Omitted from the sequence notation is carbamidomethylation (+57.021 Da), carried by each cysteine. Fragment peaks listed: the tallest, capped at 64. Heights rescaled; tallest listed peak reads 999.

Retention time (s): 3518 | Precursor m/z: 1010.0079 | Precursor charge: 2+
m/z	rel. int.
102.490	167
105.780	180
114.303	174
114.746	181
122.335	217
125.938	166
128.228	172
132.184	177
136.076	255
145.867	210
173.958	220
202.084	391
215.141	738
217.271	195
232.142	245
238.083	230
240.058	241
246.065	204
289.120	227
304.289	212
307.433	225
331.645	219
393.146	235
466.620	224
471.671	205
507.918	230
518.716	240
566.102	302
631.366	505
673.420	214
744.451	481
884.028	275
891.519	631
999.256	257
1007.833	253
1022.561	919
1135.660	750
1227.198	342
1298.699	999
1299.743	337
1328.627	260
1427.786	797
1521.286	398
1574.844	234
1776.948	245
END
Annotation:
232.142 y2 +GR
631.366 y6
744.451 y7 +L
891.519 y8 +F
1022.561 y9 +M
1135.660 y10 +L
1298.699 y11 +Y
1574.844 y13 +FE
215.141 a2
136.076 immonium Y
Ranked matches: {"EISNFEYLMFLNTIAGR with an M+1 precursor": "85%", "EISN(+0.98)FEYLMFLNTIAGR": "5%"}
Modified residues: none; Molecular formula: C92H140N22O27S; Monoisotopic mass: 2016.9979 Da; Share of listed intensity explained: 39%; Cleavages seen: 8 of 16; Observed mass: 2018.001 Da (M+1 peak); Order not fixed by the main ion series: E1-N4, F5-E6, N12-A15, G16-R17

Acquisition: Taxon: Homo sapiens. Proteins were proteolysed with trypsin. Method used for fragmentation: HCD.